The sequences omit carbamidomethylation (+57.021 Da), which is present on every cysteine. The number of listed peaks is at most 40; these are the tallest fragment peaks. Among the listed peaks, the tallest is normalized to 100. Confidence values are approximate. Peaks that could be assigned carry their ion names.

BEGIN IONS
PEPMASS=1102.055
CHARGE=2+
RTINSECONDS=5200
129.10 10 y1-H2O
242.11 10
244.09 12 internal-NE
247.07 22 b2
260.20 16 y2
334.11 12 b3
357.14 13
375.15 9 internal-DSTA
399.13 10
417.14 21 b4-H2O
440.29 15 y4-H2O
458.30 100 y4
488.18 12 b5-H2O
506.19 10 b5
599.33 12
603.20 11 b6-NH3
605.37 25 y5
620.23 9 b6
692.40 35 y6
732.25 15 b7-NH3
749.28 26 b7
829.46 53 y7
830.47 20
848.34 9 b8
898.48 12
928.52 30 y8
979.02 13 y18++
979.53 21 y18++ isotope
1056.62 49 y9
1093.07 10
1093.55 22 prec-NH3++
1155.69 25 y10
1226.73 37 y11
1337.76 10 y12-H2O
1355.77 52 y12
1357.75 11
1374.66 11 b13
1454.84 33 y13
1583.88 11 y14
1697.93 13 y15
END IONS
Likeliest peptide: MDSTANEVEAVKVHSFPTLK
P(correct): 99%
Modifications: none
Monoisotopic mass: 2202.0991 Da
Intensity explained: 89%
Bond coverage: 15 of 19
From protein: Protein disulfide-isomerase (P4hb, P09103)
Measured neutral mass: 2202.095 Da
Stretches of unproven order: M1-D2, T4-A5, P17-T18, L19-K20

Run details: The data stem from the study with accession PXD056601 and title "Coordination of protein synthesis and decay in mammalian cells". Organism(s): Mus musculus. Digested with trypsin. Setup: Orbitrap Exploris 480, HCD.